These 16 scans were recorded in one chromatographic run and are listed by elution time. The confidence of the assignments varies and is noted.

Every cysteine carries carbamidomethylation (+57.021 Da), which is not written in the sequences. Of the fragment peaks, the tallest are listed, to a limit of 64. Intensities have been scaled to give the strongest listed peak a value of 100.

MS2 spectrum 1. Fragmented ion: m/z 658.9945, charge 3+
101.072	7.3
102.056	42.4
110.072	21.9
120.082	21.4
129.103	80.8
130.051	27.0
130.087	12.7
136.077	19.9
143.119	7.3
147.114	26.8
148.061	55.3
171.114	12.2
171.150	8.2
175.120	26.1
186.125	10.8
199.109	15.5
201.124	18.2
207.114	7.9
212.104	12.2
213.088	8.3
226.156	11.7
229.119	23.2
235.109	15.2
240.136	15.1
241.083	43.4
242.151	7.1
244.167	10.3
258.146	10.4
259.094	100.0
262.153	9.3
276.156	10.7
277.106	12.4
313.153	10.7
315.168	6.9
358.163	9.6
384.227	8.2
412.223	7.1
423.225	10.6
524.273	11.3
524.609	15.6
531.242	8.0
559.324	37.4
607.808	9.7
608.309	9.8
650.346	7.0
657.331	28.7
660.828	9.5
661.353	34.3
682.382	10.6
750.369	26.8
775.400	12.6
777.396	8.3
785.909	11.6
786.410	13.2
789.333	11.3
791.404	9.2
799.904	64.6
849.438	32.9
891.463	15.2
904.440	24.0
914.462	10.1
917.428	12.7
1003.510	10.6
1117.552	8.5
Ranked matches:
* KGETDEEKPKVEEVVEE isolated at M+1 (prob. 0.99)
Fragment assignments:
  148.06 y1
  277.11 y2
  186.13 b2
  315.17 b3
  531.24 b5
  789.33 b7
  917.43 b8
  750.37 b13²⁺
  799.90 b14²⁺
  849.44 b15²⁺
  130.05 y1-H2O
  259.09 y2-H2O
  358.16 y3-H2O
  682.38 internal PKVEEV
  102.06 imm E

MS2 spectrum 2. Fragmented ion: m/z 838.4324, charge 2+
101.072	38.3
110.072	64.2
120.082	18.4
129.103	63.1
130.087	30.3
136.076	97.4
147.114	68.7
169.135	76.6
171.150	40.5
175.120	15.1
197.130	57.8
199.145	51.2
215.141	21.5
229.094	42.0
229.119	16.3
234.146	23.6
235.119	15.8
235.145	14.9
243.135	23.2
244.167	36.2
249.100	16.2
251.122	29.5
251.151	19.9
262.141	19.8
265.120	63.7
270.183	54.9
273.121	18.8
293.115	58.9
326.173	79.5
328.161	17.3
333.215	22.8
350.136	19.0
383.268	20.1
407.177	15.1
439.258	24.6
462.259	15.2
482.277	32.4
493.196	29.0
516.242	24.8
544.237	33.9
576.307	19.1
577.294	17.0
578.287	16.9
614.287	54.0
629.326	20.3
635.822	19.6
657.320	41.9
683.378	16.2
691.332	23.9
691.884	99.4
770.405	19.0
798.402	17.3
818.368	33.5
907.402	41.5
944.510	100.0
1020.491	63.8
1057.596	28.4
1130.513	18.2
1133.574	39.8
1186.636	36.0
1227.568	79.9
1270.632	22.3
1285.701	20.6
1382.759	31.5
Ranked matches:
* YEPVELPNKETLDK isolated at M+1 (prob. 0.90)
Fragment assignments:
  147.11 y1
  262.14 y2
  944.51 y8
  1057.60 y9
  1186.64 y10
  1285.70 y11
  1382.76 y12
  691.88 y12²⁺
  293.12 b2
  129.10 y1-H2O
  130.09 y1-NH3
  265.12 a2
  326.17 internal EPV
  439.26 internal PVEL
  683.38 internal PNKETL
  136.08 imm Y

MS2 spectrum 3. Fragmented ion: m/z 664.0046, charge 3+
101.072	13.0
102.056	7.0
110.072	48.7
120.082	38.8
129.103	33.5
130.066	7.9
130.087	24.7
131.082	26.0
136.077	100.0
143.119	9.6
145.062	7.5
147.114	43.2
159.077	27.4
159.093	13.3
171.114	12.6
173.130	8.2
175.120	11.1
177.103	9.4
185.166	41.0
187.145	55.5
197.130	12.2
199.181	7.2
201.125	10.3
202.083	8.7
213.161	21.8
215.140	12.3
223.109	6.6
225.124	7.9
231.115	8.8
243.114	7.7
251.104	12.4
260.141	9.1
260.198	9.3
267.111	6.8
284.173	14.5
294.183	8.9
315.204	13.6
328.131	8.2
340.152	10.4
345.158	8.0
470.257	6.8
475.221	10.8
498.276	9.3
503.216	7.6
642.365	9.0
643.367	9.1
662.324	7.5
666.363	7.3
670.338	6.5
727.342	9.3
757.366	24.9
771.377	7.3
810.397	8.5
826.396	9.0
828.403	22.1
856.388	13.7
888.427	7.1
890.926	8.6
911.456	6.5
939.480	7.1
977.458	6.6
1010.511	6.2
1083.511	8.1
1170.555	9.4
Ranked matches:
* IVAYHEAGHAICGWYLK isolated at M+2 (prob. 0.99)
Fragment assignments:
  147.11 y1
  260.20 y2
  666.36 y5
  826.40 y6
  939.48 y7
  1010.51 y8
  771.38 y13²⁺
  888.43 y15²⁺
  213.16 b2
  129.10 y1-H2O
  130.09 y1-NH3
  185.17 a2
  102.06 imm E
  110.07 imm H
  136.08 imm Y
  159.09 imm W

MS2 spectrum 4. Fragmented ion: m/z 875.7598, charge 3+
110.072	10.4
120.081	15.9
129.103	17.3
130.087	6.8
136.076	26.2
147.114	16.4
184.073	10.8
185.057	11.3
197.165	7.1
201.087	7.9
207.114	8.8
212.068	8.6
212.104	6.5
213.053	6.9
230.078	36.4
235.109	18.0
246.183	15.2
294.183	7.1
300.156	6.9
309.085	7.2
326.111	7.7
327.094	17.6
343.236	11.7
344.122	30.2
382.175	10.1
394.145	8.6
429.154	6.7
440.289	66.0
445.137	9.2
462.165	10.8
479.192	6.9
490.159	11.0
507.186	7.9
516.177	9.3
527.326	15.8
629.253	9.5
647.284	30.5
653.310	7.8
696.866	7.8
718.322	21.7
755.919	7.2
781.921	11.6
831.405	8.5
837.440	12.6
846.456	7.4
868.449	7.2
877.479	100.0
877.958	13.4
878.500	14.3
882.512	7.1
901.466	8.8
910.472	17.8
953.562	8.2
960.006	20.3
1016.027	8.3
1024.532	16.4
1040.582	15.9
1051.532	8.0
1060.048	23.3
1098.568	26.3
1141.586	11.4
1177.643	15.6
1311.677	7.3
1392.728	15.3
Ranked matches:
* NN(deam)NYAEVEQGISQHSANLQSPPVK (prob. 0.50)
* N(deam)NNYAEVEQGISQHSANLQSPPVK (prob. 0.45)
The peaks do not settle the modification site.
Fragment assignments for the leading candidate:
  147.11 y1
  246.18 y2
  343.24 y3
  440.29 y4
  527.33 y5
  882.51 y8
  1040.58 y10
  1177.64 y11
  1392.73 y13
  696.87 y13²⁺
  781.92 y15²⁺
  910.47 y17²⁺
  960.01 y18²⁺
  1024.53 y19²⁺
  1060.05 y20²⁺
  1141.59 y21²⁺
  230.08 b2
  344.12 b3
  507.19 b4
  129.10 y1-H2O
  130.09 y1-NH3
  837.44 y16-NH3²⁺
  901.47 y17-H2O²⁺
  1016.03 y19-NH3²⁺
  1051.53 y20-NH3²⁺
  212.07 b2-H2O
  213.05 b2-NH3
  326.11 b3-H2O
  327.09 b3-NH3
  490.16 b4-NH3
  479.19 a4
  201.09 internal AE
  207.11 internal YA-CO
  235.11 internal YA
  294.18 internal PPV
  300.16 internal AEV
  110.07 imm H
  136.08 imm Y

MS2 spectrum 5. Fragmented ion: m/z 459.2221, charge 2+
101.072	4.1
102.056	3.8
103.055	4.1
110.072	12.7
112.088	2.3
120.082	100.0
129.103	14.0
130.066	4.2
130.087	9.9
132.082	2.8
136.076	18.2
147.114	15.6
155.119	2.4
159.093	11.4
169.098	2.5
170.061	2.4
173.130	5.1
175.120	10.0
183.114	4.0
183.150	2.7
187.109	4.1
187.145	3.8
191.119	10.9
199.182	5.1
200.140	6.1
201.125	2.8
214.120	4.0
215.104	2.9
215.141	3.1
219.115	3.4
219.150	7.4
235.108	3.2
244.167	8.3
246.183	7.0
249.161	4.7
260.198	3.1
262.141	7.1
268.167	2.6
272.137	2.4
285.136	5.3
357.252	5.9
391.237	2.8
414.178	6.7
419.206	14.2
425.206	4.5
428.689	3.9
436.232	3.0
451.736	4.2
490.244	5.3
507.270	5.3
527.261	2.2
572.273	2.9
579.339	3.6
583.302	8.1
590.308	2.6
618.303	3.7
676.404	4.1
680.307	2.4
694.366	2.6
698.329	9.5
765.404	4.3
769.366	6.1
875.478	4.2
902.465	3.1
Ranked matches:
* FADFFNR isolated at M+1 (prob. 0.98)
Fragment assignments:
  175.12 y1
  436.23 y3
  583.30 y4
  698.33 y5
  769.37 y6
  219.12 b2
  272.14 y2-NH3
  419.21 y3-NH3
  191.12 a2
  112.09 imm R-NH3
  120.08 imm F

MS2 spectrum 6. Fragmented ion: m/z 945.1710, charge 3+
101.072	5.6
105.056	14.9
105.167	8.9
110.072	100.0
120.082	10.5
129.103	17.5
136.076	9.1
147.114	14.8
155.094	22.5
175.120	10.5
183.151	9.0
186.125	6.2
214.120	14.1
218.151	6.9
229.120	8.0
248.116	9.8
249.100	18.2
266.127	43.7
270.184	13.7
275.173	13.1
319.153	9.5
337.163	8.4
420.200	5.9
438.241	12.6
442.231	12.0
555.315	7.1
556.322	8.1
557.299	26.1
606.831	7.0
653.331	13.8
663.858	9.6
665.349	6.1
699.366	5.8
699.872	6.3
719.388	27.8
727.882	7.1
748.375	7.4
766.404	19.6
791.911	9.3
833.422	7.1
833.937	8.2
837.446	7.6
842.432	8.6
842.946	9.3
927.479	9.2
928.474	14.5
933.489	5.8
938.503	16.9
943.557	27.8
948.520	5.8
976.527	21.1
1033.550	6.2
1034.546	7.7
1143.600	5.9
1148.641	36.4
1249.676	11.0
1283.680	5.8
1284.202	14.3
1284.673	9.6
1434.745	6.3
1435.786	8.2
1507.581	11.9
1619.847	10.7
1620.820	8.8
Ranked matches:
* HQATINTPIHVNAGQTPITALSQYGAK isolated at M+2 (prob. 0.99)
Fragment assignments:
  147.11 y1
  218.15 y2
  275.17 y3
  438.24 y4
  653.33 y6
  766.40 y7
  837.45 y8
  938.50 y9
  1148.64 y11
  1249.68 y12
  1434.75 y14
  1619.85 y16
  928.47 y18²⁺
  1283.68 y25²⁺
  266.13 b2
  337.16 b3
  665.35 b6
  976.53 b9
  557.30 b10²⁺
  606.83 b11²⁺
  663.86 b12²⁺
  699.37 b13²⁺
  727.88 b14²⁺
  791.91 b15²⁺
  842.43 b16²⁺
  1033.55 b20²⁺
  129.10 y1-H2O
  1034.55 y10-NH3
  248.12 b2-H2O
  249.10 b2-NH3
  319.15 b3-H2O
  420.20 b4-H2O
  748.38 b7-H2O
  833.42 b16-H2O²⁺
  833.94 b16-NH3²⁺
  186.13 internal VN-CO
  214.12 internal VN
  101.07 imm Q
  110.07 imm H
  136.08 imm Y
  699.87 b13²⁺ M+1

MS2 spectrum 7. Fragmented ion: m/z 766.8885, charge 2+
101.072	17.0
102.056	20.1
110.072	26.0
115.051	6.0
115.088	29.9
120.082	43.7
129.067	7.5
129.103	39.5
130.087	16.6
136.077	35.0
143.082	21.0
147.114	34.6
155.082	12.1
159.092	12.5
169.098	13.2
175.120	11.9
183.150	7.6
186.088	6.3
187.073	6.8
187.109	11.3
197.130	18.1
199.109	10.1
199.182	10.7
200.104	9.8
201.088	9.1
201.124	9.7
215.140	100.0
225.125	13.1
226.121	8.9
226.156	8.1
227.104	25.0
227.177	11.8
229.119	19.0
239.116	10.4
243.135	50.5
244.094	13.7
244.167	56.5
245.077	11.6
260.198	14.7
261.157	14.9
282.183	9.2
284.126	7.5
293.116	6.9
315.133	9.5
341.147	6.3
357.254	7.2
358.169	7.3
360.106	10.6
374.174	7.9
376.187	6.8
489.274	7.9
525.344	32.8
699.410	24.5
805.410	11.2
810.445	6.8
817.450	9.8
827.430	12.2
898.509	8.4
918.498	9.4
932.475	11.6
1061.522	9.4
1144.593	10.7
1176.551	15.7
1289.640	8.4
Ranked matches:
* ELLDEDYEPALPK isolated at M+1 (prob. 0.99)
Fragment assignments:
  147.11 y1
  244.17 y2
  357.25 y3
  525.34 y5
  817.45 y7
  932.48 y8
  1061.52 y9
  1176.55 y10
  1289.64 y11
  243.14 b2
  129.10 y1-H2O
  130.09 y1-NH3
  226.16 y2-H2O
  225.13 b2-H2O
  102.06 a1
  215.14 a2
  282.18 internal PAL
  360.11 internal DED
  136.08 imm Y

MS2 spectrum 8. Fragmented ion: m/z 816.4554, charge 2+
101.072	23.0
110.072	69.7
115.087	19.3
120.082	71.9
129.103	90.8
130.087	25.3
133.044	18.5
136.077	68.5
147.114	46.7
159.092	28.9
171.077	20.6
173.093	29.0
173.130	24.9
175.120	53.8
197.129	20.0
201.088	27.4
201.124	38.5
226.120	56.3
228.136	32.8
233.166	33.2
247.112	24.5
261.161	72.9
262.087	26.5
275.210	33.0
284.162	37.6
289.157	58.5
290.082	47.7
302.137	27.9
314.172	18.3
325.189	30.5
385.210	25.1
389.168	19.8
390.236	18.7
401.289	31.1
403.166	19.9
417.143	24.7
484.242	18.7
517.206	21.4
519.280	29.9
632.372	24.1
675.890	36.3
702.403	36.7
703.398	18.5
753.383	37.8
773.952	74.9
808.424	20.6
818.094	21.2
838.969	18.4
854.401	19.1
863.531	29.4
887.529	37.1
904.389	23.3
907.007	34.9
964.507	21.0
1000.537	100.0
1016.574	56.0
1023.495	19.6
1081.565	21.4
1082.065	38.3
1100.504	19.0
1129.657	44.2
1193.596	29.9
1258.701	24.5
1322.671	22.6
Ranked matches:
* LSTAEIEAALIEDKK isolated at M+1 (prob. 0.99)
Fragment assignments:
  147.11 y1
  275.21 y2
  390.24 y3
  519.28 y4
  632.37 y5
  887.53 y8
  1016.57 y9
  1129.66 y10
  1258.70 y11
  201.12 b2
  129.10 y1-H2O
  130.09 y1-NH3
  284.16 b3-H2O
  484.24 b5-H2O
  173.13 a2
  302.14 internal TAE
  314.17 internal AEI
  385.21 internal IEAA
  389.17 internal STAE

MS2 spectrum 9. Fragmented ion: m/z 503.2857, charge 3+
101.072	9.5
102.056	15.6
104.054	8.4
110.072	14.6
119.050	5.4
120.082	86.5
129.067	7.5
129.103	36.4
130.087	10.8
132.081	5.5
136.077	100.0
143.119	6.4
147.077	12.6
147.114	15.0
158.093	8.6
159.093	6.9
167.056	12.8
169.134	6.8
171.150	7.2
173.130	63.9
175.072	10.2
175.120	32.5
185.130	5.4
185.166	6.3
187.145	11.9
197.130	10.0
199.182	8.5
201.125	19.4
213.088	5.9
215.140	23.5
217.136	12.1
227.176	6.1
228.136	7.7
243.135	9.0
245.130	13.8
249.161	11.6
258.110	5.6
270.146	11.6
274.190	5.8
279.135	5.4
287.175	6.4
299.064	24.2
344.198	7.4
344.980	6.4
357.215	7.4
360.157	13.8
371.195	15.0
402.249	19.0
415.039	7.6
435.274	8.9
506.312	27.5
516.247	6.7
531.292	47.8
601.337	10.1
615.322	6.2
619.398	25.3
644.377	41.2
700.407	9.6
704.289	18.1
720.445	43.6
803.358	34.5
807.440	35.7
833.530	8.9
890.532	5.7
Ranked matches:
* LKDPFVYLEQVR isolated at M+1 (prob. 0.99)
Fragment assignments:
  175.12 y1
  274.19 y2
  402.25 y3
  531.29 y4
  644.38 y5
  807.44 y6
  357.22 b3
  601.34 b5
  700.41 b6
  158.09 y1-NH3
  344.20 internal PFV
  360.16 internal DPF
  371.20 internal LEQ
  101.07 imm Q
  102.06 imm E
  120.08 imm F
  136.08 imm Y

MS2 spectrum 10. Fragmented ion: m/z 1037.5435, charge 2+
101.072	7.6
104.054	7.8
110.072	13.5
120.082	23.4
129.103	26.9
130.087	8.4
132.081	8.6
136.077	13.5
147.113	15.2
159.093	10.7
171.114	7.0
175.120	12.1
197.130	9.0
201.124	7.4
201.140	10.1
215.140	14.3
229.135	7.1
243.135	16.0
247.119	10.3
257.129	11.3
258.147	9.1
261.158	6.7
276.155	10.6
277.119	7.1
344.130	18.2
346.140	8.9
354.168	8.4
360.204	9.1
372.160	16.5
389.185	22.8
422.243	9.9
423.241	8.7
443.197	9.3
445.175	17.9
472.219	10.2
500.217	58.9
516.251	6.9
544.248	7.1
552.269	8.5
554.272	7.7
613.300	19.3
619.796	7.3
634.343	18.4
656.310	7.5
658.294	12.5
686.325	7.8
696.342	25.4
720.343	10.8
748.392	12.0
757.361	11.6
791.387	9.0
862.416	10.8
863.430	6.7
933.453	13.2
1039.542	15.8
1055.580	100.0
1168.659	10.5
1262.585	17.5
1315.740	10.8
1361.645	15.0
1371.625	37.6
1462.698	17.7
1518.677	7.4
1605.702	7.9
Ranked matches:
* TPMDVNVFIPPINPTSTTK isolated at M+2 (prob. 0.98)
Fragment assignments:
  147.11 y1
  634.34 y6
  748.39 y7
  1055.58 y10
  1168.66 y11
  1315.74 y12
  445.18 b4
  544.25 b5
  658.29 b6
  757.36 b7
  129.10 y1-H2O
  130.09 y1-NH3
  171.11 a2
  516.25 a5
  344.13 internal PMD
  422.24 internal PPIN
  443.20 internal PMDV
  656.31 internal PMDVNV
  104.05 imm M
  120.08 imm F

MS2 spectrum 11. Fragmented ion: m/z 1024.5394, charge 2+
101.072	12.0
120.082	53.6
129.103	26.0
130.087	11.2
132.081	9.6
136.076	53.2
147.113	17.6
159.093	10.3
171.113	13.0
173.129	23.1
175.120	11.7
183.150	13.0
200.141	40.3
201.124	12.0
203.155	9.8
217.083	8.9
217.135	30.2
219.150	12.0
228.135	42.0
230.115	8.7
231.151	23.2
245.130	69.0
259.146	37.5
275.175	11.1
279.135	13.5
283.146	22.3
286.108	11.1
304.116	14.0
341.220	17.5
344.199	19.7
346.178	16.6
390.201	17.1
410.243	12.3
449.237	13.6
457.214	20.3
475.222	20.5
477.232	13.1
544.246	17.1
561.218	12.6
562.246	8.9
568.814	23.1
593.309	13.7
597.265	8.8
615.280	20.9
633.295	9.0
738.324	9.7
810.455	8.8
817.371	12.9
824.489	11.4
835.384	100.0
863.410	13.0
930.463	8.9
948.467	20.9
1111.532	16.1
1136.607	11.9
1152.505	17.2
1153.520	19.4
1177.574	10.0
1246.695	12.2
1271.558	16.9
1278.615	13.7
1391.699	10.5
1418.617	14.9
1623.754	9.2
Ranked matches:
* NILSVELTSNLGEDISQSK isolated at M+1 (prob. 0.90)
Fragment assignments:
  147.11 y1
  449.24 y4
  863.41 y8
  1177.57 y11
  1278.62 y12
  1391.70 y13
  228.14 b2
  341.22 b3
  129.10 y1-H2O
  130.09 y1-NH3
  410.24 b4-H2O
  200.14 a2
  101.07 imm Q

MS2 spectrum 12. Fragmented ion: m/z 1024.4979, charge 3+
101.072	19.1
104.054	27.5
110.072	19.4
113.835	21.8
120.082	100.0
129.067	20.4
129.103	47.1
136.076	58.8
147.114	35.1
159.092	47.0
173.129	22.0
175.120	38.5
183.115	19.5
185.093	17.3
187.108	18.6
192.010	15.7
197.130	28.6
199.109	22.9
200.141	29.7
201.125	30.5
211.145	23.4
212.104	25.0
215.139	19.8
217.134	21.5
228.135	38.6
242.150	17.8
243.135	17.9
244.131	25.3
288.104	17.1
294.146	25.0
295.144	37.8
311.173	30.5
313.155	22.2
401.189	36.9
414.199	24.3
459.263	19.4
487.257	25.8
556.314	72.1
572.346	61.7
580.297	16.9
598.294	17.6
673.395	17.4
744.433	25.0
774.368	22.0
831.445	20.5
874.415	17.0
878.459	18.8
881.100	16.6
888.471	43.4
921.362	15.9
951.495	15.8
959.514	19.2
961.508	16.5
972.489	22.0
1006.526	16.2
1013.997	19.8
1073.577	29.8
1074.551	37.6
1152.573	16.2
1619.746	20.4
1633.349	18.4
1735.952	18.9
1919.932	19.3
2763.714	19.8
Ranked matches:
* SCGSWDDIYTVSIGNELVNAGSATPSQIK isolated at M+2 (prob. 0.65)
* SCGSWDDIYTVSIGNELVN(deam)AGSATPSQIK isolated at M+1 (prob. 0.20)
Either deamidation, or the instrument picked a heavier isotope.
Fragment assignments for the leading candidate:
  147.11 y1
  572.35 y5
  673.40 y6
  744.43 y7
  831.45 y8
  888.47 y9
  959.51 y10
  1073.58 y11
  921.36 b8
  129.10 y1-H2O
  295.14 internal PSQ-H2O
  313.16 internal PSQ
  414.20 internal IGNE
  101.07 imm Q
  136.08 imm Y
  159.09 imm W

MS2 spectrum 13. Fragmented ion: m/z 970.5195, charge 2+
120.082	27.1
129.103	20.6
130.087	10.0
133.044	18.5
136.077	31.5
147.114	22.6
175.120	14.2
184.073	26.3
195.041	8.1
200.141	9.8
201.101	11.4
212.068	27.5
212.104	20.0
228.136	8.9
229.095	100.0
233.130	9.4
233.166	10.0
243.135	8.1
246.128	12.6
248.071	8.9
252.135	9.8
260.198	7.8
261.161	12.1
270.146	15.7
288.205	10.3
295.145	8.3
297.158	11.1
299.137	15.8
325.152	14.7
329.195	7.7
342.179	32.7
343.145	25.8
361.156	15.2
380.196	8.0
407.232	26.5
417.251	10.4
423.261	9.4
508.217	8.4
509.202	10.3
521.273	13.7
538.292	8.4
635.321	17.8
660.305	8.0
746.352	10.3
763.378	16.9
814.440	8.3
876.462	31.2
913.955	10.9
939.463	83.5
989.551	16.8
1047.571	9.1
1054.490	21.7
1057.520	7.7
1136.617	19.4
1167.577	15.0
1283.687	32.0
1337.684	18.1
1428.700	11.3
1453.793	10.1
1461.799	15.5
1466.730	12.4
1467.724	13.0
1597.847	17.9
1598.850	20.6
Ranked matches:
* NNLGSGIFFILQNNPYK isolated at M+1 (prob. 0.99)
Fragment assignments:
  147.11 y1
  407.23 y3
  521.27 y4
  635.32 y5
  763.38 y6
  876.46 y7
  989.55 y8
  1136.62 y9
  1283.69 y10
  1453.79 y12
  1597.85 y14
  229.10 b2
  342.18 b3
  129.10 y1-H2O
  130.09 y1-NH3
  746.35 y6-NH3
  212.07 b2-NH3
  325.15 b3-NH3
  201.10 a2
  200.14 internal NL-CO
  212.10 internal NP
  228.14 internal NL
  233.17 internal IF-CO
  261.16 internal IF
  295.15 internal FF
  120.08 imm F
  136.08 imm Y
  1598.85 y14 M+1

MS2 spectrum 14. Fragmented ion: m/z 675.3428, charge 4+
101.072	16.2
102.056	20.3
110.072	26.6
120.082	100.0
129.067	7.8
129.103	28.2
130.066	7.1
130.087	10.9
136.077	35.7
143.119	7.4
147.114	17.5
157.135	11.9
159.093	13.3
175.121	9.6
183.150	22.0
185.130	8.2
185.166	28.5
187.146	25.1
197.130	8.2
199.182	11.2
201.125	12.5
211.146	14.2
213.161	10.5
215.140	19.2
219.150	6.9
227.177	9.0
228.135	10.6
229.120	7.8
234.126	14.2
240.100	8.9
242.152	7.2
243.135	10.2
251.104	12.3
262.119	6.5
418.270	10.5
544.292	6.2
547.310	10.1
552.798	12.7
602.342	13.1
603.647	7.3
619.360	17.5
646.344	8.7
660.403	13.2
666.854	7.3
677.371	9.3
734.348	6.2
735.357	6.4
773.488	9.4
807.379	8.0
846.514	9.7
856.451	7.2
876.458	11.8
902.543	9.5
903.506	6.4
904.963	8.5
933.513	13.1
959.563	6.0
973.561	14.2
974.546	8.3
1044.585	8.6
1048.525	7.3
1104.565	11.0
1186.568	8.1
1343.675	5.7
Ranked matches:
* VLNFEDDIASHISHWSNLPFLSR isolated at M+1 (prob. 0.60)
* VLN(deam)FEDDIASHISHWSNLPFLSR (prob. 0.20)
Either deamidation, or the instrument picked a heavier isotope.
Fragment assignments for the leading candidate:
  175.12 y1
  619.36 y5
  933.51 y8
  1343.68 y11
  876.46 y15²⁺
  213.16 b2
  602.34 y5-NH3
  185.17 a2
  102.06 imm E
  110.07 imm H
  120.08 imm F
  159.09 imm W

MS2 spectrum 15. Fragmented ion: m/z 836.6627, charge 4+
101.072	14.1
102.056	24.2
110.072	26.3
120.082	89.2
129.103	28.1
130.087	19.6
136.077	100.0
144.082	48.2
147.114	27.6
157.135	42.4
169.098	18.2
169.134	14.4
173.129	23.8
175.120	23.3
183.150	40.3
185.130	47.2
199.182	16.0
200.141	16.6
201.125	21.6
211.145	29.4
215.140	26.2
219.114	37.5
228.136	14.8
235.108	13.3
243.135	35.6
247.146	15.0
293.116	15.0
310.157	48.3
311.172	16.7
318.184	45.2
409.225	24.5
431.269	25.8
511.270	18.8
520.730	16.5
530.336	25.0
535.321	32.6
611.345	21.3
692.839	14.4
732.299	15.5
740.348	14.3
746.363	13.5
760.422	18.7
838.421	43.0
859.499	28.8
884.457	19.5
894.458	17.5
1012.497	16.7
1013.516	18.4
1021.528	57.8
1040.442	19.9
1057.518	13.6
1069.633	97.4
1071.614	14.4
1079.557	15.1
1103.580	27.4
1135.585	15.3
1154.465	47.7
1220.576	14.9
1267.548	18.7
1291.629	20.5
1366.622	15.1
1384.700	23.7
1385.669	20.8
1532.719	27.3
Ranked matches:
* ALLPGYDHNNEIMYEVVGESVQSWHLWR isolated at M+1 (prob. 0.55)
Fragment assignments:
  175.12 y1
  611.35 y4
  884.46 y6
  1012.50 y7
  1384.70 y11
  692.84 y11²⁺
  185.13 b2
  1366.62 b24²⁺
  157.14 a2
  101.07 imm Q
  102.06 imm E
  110.07 imm H
  136.08 imm Y

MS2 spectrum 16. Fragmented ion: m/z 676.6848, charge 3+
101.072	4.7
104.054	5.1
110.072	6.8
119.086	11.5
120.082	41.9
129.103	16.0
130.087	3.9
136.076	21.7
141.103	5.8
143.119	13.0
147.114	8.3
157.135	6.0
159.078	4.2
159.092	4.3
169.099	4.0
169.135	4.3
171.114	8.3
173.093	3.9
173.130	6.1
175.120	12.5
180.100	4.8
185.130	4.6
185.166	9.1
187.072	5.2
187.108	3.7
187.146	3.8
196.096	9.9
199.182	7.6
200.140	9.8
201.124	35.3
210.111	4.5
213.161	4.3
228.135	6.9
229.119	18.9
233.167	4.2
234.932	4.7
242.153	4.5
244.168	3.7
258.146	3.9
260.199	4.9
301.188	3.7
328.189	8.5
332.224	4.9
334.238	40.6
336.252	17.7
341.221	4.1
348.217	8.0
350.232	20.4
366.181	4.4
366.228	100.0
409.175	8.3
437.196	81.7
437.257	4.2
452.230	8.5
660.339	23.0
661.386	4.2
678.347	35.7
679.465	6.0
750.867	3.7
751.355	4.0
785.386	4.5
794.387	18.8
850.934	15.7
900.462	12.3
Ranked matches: unassigned

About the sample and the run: The specimen is from Candida albicans. The proteins had been digested by trypsin. For these measurements the instrument was LTQ Orbitrap Elite and fragmentation was done by HCD.